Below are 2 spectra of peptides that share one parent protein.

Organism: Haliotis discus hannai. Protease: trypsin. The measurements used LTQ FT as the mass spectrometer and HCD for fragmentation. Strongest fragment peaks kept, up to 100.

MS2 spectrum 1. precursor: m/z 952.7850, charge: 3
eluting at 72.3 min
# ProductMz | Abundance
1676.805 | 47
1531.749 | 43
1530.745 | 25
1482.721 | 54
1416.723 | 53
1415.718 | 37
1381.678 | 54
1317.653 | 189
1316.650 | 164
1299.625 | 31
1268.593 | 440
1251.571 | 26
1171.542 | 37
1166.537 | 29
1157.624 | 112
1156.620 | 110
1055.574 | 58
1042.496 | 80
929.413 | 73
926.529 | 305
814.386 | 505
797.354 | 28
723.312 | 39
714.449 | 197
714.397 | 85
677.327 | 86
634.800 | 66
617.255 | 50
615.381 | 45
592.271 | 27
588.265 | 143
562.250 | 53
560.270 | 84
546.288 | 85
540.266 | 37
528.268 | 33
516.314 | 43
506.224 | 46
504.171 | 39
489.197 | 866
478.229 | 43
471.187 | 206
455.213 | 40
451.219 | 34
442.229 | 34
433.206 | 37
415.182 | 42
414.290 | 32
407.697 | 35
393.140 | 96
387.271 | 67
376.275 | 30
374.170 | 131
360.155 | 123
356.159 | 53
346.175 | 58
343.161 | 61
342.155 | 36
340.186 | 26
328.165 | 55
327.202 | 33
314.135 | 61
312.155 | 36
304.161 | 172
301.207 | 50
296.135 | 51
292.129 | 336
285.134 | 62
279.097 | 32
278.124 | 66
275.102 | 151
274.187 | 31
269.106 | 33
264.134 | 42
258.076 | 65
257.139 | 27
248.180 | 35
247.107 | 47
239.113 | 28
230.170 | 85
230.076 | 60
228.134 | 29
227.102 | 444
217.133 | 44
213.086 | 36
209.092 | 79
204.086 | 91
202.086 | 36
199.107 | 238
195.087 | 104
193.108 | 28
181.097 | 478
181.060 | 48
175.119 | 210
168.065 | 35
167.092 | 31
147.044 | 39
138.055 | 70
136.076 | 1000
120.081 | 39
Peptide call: YQYDNLVFHGHTIPELDHMLEER (confident, 99%)
Interpreted peaks: y1 175.119, y2 304.161, y3 433.206, y4 546.288, y5 677.327, y6 814.386, y6(2+) 407.697, y7 929.413, y8 1042.496, y9 1171.542, y10 1268.593, y10(2+) 634.800, y11 1381.678, y12 1482.721, y14 1676.805, b2 292.129, y10-17 1251.571, b2-17 275.102, a2 264.134, internal-GHT-18 278.124, internal-GHT 296.135, internal-NLV 327.202, internal-IPE 340.186, internal-FHG 342.155, internal-DNL 343.161, internal-YDN 393.140, internal-DNLV 442.229, internal-PELD 455.213, internal-YDNL 506.224, internal-PELDH 592.271, internal-PELDHM 723.312, imm. F 120.081, imm. Y 136.076

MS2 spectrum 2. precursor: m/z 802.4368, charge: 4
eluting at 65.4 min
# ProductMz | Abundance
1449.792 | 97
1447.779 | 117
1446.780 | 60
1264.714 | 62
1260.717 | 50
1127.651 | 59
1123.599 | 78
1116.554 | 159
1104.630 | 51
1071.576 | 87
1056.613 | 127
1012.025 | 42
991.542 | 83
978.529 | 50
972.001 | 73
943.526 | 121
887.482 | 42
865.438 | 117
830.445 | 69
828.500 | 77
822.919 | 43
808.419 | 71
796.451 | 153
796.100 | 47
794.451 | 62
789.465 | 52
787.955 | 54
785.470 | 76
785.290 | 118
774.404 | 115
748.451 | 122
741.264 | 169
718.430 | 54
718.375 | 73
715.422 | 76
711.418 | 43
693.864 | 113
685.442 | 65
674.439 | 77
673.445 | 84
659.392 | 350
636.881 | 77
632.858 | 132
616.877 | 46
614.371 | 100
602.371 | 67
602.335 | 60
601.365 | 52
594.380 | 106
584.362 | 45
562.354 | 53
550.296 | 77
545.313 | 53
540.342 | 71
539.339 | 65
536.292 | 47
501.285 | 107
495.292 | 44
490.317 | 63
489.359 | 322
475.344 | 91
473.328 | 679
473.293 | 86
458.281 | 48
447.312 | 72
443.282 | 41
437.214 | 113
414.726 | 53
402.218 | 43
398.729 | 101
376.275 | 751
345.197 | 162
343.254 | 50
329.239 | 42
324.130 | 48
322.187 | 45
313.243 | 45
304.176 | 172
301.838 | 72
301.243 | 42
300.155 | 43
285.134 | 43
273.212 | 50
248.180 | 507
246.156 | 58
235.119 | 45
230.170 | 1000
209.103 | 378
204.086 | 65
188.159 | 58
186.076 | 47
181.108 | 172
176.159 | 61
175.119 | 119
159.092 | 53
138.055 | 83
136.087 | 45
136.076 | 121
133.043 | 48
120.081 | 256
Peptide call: HALDLLEK(+229.16)DPSAGGFNQLGAFHGEPK(+229.16) (probable, 90%)
Interpreted peaks: y1 376.275, y2 473.328, y3 602.371, y4 659.392, y5 796.451, y5(2+) 398.729, y6 943.526, y8 1071.576, y8(2+) 536.292, y17(2+) 972.001, b2 209.103, b3 322.187, b4 437.214, b5 550.296, b9 1264.714, b9(2+) 632.858, b17(2+) 1012.025, y3-18 584.362, b3-18 304.176, b20-18(2+) 1123.599, a2 181.108, internal-ALD 300.155, internal-HGE 324.130, internal-EK(+229.16)D 602.335, internal-LEK(+229.16)D 715.422, imm. F 120.081, whole tag 230.170

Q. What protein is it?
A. Hemocyanin type 1 (A0A7R6RYX0).